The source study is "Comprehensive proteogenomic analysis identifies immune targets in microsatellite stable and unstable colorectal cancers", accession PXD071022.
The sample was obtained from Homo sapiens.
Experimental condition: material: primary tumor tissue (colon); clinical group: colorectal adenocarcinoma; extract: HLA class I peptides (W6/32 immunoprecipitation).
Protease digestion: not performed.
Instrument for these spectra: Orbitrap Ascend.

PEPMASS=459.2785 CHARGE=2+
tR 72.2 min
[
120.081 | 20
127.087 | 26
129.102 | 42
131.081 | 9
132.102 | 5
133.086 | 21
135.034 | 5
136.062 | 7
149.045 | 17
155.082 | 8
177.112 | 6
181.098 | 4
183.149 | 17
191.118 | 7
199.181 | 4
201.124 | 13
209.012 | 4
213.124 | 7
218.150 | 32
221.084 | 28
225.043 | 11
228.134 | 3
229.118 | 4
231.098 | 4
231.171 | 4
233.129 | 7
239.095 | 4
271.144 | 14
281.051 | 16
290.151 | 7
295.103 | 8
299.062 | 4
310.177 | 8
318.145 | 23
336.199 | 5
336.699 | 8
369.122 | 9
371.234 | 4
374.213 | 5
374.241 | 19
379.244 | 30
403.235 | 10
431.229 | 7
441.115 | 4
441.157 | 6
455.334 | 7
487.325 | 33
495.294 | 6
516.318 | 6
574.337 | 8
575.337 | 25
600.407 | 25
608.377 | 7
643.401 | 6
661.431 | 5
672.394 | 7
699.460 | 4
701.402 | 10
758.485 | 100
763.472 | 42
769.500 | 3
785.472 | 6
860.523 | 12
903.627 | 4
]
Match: GPYLLGVKA
Certainty: confident
Next best: none
Modified residues: none
Elemental formula: C44H72N10O11
Calculated mass: 916.5382 Da
Error: +4.6 ppm
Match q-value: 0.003
Source protein: Iron-responsive element-binding protein 2 (IREB2, P48200)
Taxon: Homo sapiens
Measured neutral mass: 916.542 Da
Matched peaks: 218.150 y_2 +KA, 374.241 y_4 +GV, 487.325 y_5 +L, 600.407 y_6 +L, 763.472 y_7 +Y, 860.523 y_8 +P, 155.082 b_2 +GP, 318.145 b_3 +Y, 431.229 b_4 +L, 201.124 y_2-NH3, 127.087 a_2, 290.151 a_3, 403.235 a_4